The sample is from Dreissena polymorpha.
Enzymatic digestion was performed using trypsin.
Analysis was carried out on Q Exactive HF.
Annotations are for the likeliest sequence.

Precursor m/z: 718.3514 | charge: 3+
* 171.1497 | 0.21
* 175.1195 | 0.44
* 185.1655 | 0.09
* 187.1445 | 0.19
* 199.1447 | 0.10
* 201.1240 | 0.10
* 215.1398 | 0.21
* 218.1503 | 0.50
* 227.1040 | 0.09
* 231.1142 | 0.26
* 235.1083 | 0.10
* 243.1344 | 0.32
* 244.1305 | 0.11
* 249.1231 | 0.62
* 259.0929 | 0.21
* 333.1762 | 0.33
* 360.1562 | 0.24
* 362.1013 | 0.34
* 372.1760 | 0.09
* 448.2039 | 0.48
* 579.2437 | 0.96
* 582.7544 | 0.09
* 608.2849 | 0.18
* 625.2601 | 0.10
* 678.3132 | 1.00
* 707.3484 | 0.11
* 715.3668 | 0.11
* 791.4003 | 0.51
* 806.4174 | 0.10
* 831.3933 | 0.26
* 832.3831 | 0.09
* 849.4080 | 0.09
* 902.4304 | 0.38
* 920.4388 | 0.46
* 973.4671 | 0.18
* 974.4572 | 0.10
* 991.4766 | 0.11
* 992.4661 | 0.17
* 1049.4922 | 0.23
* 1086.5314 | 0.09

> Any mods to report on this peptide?
No, none.

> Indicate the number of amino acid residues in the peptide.
The peptide is 19 residues long.

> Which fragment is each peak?
218.1503	y2
333.1762	y3
448.2039	y4
579.2437	y5
678.3132	y6
791.4003	y7
1049.4922	y9
849.4080	b7
920.4388	b8
991.4766	b9
201.1240	y2-NH3
360.1562	b3-H2O
831.3933	b7-H2O
832.3831	b7-NH3
902.4304	b8-H2O
973.4671	b9-H2O
974.4572	b9-NH3
249.1231	a2
215.1398	internal LE-CO
243.1344	internal LE
244.1305	internal DK
259.0929	internal EE
362.1013	internal MDD
372.1760	internal LEE

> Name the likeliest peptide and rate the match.
EFTEDKVAALEELVMDDAK
Chance of being right: 0.99

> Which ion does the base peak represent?
The m/z 678.3132 peak is y6, meaning the last 6 residues (VMDDAK), charge 1+.

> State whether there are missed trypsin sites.
1, on the C-terminal side of K6.

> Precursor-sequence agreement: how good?
Error +3.6 ppm vs. calculated m/z 718.3488.

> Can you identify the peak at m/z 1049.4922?
The signal at m/z 1049.4922 is annotated y9: the last 9 residues (EELVMDDAK), charge 1+.